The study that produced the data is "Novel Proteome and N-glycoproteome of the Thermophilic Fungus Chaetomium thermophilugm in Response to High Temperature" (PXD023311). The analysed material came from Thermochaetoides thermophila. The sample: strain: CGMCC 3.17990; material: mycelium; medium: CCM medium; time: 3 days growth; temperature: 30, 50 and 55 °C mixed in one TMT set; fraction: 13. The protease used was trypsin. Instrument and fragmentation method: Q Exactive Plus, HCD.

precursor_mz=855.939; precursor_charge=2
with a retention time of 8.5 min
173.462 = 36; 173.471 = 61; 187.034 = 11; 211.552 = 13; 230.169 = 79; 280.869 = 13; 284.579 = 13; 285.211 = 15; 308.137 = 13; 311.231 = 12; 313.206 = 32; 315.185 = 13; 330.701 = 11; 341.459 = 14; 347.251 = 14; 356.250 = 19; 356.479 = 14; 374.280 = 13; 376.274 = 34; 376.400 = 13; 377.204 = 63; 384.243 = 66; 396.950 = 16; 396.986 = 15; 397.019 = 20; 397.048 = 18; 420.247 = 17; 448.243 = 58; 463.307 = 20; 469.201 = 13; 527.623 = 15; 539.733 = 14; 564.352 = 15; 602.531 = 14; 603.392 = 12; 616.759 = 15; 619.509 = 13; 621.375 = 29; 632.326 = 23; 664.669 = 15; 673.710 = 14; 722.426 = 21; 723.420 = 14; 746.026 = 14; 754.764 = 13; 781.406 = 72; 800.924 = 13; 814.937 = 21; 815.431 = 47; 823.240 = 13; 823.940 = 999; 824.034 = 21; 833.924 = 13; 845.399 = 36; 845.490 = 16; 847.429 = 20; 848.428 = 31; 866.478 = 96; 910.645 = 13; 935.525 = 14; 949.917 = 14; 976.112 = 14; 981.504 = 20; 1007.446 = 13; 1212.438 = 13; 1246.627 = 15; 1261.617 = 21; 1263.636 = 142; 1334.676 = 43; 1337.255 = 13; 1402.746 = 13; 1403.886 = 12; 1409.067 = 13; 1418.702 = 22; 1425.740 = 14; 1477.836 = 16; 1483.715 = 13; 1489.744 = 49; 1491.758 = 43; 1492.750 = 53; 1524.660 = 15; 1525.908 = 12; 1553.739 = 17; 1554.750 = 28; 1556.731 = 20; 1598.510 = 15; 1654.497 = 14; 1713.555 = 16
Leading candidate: (+229.16)-M(+15.99)APGQDGSTGTSK(+229.16)
Confidence: very high, 99%
Close rivals: n/a
Elemental formula: C64[13C]8H121N17[15N]2O26S
Theoretical neutral mass: 1709.8660 Da
Source protein: Bromo domain-containing protein (CTHT_0058510, G0SCV5)
Protein's organism: Chaetomium thermophilum
Measured neutral mass: 1709.863 Da
Fragment matches:
230.169 whole tag
376.274 y1+
377.204 b1+
384.243 b2-CH4SO+
420.247 a2+
448.243 b2+
463.307 y2+
564.352 y3+
621.375 y4+
632.326 y11++
722.426 y5+
781.406 b6-CH4SO+
823.940 parent-CH4SO++
845.399 b6+
847.429 parent-NH3++
866.478 y7+
981.504 y8+
1246.627 y11-NH3+
1263.636 y11+
1334.676 y12+